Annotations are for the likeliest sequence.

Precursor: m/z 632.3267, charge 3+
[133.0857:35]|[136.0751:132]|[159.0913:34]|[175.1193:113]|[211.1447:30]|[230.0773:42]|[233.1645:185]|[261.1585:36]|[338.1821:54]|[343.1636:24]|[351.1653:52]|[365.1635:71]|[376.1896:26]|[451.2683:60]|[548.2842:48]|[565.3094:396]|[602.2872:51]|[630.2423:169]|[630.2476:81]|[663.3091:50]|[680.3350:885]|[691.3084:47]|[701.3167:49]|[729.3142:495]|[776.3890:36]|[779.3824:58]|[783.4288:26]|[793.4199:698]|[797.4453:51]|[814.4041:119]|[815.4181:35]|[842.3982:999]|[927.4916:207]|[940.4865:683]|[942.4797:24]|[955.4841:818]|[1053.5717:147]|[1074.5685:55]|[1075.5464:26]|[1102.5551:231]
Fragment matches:
175.1193 → y1
338.1821 → y2
451.2683 → y3
565.3094 → y4
680.3350 → y5
793.4199 → y6
940.4865 → y7
1053.5717 → y8
797.4453 → y13++
630.2476 → b5
729.3142 → b6
365.1635 → b6++
842.3982 → b7
955.4841 → b8
1102.5551 → b9
548.2842 → y4-NH3
663.3091 → y5-NH3
776.3890 → y6-NH3
701.3167 → a6
814.4041 → a7
927.4916 → a8
230.0773 → int DN
233.1645 → int LF-CO
261.1585 → int LF
343.1636 → int IDN
376.1896 → int FID
136.0751 → immonium Y
Putative peptide: D[+57.0215]EGRDVLLFIDNIYR, probability 25%; or DE[+57.0215]GRDVLLFIDNIYR, probability 25%; or DEGRD[+57.0215]VLLFIDNIYR, probability 10%; or [+57.0215]-DEGRDVLLFIDNIYR, probability 10%

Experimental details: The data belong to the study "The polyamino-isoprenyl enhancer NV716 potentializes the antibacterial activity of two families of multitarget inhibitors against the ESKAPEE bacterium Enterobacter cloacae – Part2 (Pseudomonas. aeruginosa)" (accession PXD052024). The analysed material came from Pseudomonas aeruginosa BWHPSA046. Experimental condition: strain: PAO1; material: total cell lysate; extract: streptavidin enrichment of desthiobiotin-clicked proteins. Protein cleavage by trypsin. The data come from Q Exactive Plus. Peaks come from MaxQuant's processed lists, in which most multiply charged fragments are given as 1+.